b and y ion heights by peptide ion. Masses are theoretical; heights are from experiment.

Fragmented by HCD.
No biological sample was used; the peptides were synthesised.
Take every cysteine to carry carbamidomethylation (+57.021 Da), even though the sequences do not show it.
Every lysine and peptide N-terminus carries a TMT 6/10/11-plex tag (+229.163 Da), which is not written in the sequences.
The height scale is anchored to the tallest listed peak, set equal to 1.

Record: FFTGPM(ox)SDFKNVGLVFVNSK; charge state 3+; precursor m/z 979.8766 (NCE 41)
- 376.276   0.56 = y1
- 377.239   1.00 = b1
- 463.308   0.51 = y2
- 524.307   0.68 = b2
- 577.351   0.63 = y3
- 625.355   0.38 = b3
- 676.419   0.36 = y4
- 682.376   0.38 = b4
- 779.429   0.06 = b5
- 823.488   0.54 = y5
- 832.019   0.06 = y11++
- 905.553   0.23 = y12++
- 922.556   0.22 = y6
- 963.067   0.16 = y13++
- 1035.640   0.09 = y7
- 1092.661   0.28 = y8
- 1191.730   0.08 = y9
- 1305.773   0.09 = y10

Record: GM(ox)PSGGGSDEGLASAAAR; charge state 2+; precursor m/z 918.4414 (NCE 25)
- 434.227   0.67 = b2
- 716.405   0.33 = y8
- 845.448   1.00 = y9
- 991.435   0.67 = b9
- 1402.656   0.67 = y16

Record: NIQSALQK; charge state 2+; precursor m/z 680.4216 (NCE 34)
- 344.213   1.00 = b1
- 376.276   0.62 = y1
- 457.297   0.58 = b2
- 504.334   0.44 = y2
- 585.356   0.53 = b3
- 617.418   0.33 = y3
- 688.456   0.25 = y4
- 743.425   0.37 = b5
- 775.488   0.42 = y5
- 856.509   0.31 = b6
- 903.546   0.34 = y6
- 984.568   0.16 = b7
- 1016.630   0.20 = y7

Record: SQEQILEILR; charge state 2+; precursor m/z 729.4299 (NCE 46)
- 175.119   0.78 = y1
- 288.203   0.12 = y2
- 317.202   0.23 = b1
- 401.287   0.21 = y3
- 445.261   0.30 = b2
- 530.330   0.06 = y4
- 574.303   0.51 = b3
- 643.414   0.07 = y5
- 702.362   1.00 = b4
- 756.498   0.05 = y6
- 815.446   0.46 = b5
- 884.556   0.09 = y7
- 928.530   0.17 = b6
- 1013.599   0.05 = y8
- 1057.573   0.11 = b7
- 1141.658   0.03 = y9

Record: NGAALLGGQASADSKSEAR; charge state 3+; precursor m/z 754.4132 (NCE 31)
- 175.119   0.27 = y1
- 246.156   0.51 = y2
- 344.213   0.11 = b1
- 401.235   0.05 = b2
- 453.764   1.00 = y6++
- 462.231   0.04 = y4
- 472.272   0.11 = b3
- 511.277   0.06 = y7++
- 543.309   0.20 = b4
- 546.796   0.04 = y8++
- 590.312   0.12 = y9++
- 625.831   0.09 = y10++
- 656.393   0.31 = b5
- 689.860   0.07 = y11++
- 746.881   0.20 = y13++
- 769.477   0.26 = b6
- 803.423   0.14 = y14++
- 826.498   0.09 = b7
- 859.965   0.06 = y15++
- 883.520   0.11 = b8
- 895.484   0.16 = y16++
- 900.504   0.09 = b15++
- 906.521   0.10 = y6
- 944.020   0.05 = b16++
- 959.513   0.21 = y18++
- 1008.542   0.57 = b17++
- 1011.578   0.09 = b9
- 1021.548   0.13 = y7
- 1044.060   0.28 = b18++
- 1082.616   0.06 = b10
- 1179.617   0.11 = y9
- 1250.654   0.07 = y10
- 1355.712   0.27 = b13
- 1492.755   0.07 = y13

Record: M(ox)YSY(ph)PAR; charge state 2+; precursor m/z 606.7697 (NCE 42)
- 175.119   1.00 = y1
- 246.156   0.03 = y2
- 343.209   0.25 = y3
- 377.206   0.08 = b1
- 540.269   0.06 = b2
- 586.238   0.13 = y4
- 627.301   0.05 = b3
- 673.271   0.16 = y5
- 836.334   0.23 = y6
- 870.331   0.04 = b4
- 1038.421   0.02 = b6

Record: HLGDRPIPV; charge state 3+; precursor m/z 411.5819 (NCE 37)
- 118.086   0.02 = y1
- 184.118   0.16 = b1++
- 215.139   1.00 = y2
- 240.660   0.02 = b2++
- 269.171   0.04 = b3++
- 326.684   0.07 = b4++
- 367.229   0.91 = b1
- 404.735   0.70 = b5++
- 453.261   0.59 = b6++
- 480.313   0.10 = b2
- 509.803   0.46 = b7++
- 537.335   0.04 = b3
- 581.377   0.03 = y5
- 652.362   0.24 = b4
- 696.404   0.02 = y6
- 753.425   0.10 = y7
- 808.463   0.01 = b5
- 866.509   0.02 = y8
- 905.515   0.01 = b6

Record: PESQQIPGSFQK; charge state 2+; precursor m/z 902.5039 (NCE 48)
- 327.223   0.05 = b1
- 376.276   0.51 = y1
- 456.266   1.00 = b2
- 504.334   0.19 = y2
- 543.298   0.69 = b3
- 651.403   0.08 = y3
- 671.356   0.80 = b4
- 795.456   0.07 = y5
- 799.415   0.44 = b5
- 892.509   0.25 = y6
- 912.499   0.04 = b6

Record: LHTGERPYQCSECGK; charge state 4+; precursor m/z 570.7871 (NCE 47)
- 188.642   0.01 = y1++
- 217.152   0.02 = y2++
- 240.660   0.20 = b2++
- 291.184   0.06 = b3++
- 297.168   0.05 = y3++
- 308.514   0.02 = b6+++
- 319.695   0.04 = b4++
- 343.254   0.57 = b1
- 376.276   0.36 = y1
- 384.216   0.02 = b5++
- 395.219   0.05 = b8+++
- 433.297   1.00 = y2
- 437.905   0.03 = b9+++
- 462.267   0.13 = b6++
- 480.313   0.25 = b2
- 510.793   0.04 = b7++
- 581.361   0.03 = b3
- 592.325   0.19 = b8++
- 593.328   0.50 = y3
- 638.382   0.02 = b4
- 656.354   0.12 = b9++
- 722.370   0.15 = y4
- 736.369   0.01 = b10++
- 767.425   0.04 = b5
- 809.402   0.03 = y5
- 969.443   0.01 = y14++

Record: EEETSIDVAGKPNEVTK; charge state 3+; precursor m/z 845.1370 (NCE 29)
- 359.213   0.18 = b1
- 376.276   0.34 = y1
- 458.769   0.09 = y6++
- 477.323   0.23 = y2
- 488.255   0.12 = b2
- 576.392   0.17 = y3
- 617.298   0.17 = b3
- 637.398   0.07 = y7++
- 665.908   0.15 = y8++
- 701.427   0.13 = y9++
- 705.434   0.10 = y4
- 718.346   0.09 = b4
- 750.961   0.52 = y10++
- 805.378   0.16 = b5
- 809.440   0.94 = b11++
- 819.477   0.08 = y5
- 865.017   0.04 = y12++
- 908.533   0.06 = y13++
- 914.988   0.06 = b13++
- 916.530   1.00 = y6
- 959.057   0.13 = y14++
- 979.510   0.14 = b14++
- 1023.578   0.09 = y15++
- 1029.044   0.09 = b15++
- 1033.489   0.64 = b7
- 1079.568   0.08 = b16++
- 1088.099   0.06 = y16++
- 1132.557   0.17 = b8
- 1330.809   0.08 = y8
- 1401.847   0.07 = y9
- 1617.874   0.06 = b11

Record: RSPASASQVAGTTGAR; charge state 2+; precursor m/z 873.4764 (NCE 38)
- 175.119   0.80 = y1
- 303.178   0.11 = y3
- 386.271   1.00 = b1
- 404.225   0.16 = y4
- 473.303   0.28 = b2
- 507.780   0.28 = b8++
- 557.314   0.28 = b9++
- 562.294   0.18 = y6
- 592.833   0.28 = b10++
- 621.344   0.17 = b11++
- 750.902   0.28 = b14++
- 786.421   0.43 = b15++
- 1273.650   0.58 = y14
- 1360.682   0.52 = y15

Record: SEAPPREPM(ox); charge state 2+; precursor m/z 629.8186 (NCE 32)
- 166.053   0.12 = y1
- 263.106   0.58 = y2
- 317.202   0.16 = b1
- 392.149   0.02 = y3
- 434.248   0.47 = b6++
- 446.245   0.73 = b2
- 498.769   1.00 = b7++
- 517.282   0.97 = b3
- 547.296   0.25 = b8++
- 614.335   0.16 = b4
- 645.302   0.06 = y5
- 742.355   0.45 = y6
- 813.392   0.41 = y7
- 867.489   0.04 = b6
- 942.435   0.14 = y8
- 996.531   0.06 = b7

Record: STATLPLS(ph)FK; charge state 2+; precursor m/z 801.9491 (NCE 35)
- 317.202   0.53 = b1
- 376.276   0.62 = y1
- 418.250   0.24 = b2
- 489.287   0.35 = b3
- 523.344   0.25 = y2
- 590.335   0.96 = b4
- 703.419   1.00 = b5
- 800.472   0.03 = b6
- 900.479   0.04 = y5
- 913.556   0.08 = b7

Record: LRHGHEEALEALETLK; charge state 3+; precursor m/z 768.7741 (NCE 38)
- 343.254   0.16 = b1
- 347.222   0.04 = b4++
- 376.276   1.00 = y1
- 415.751   0.27 = b5++
- 480.272   0.39 = b6++
- 489.360   0.30 = y2
- 499.355   0.08 = b2
- 544.794   0.90 = b7++
- 580.312   0.54 = b8++
- 590.407   0.28 = y3
- 636.414   0.03 = b3
- 636.854   0.24 = b9++
- 693.436   0.04 = b4
- 701.375   0.28 = b10++
- 719.450   0.24 = y4
- 736.894   0.09 = b11++
- 737.914   0.04 = y11++
- 793.436   0.03 = b12++
- 830.495   0.05 = b5
- 832.534   0.08 = y5
- 959.537   0.04 = b6
- 1032.614   0.03 = y7
- 1088.580   0.08 = b7
- 1401.744   0.04 = b10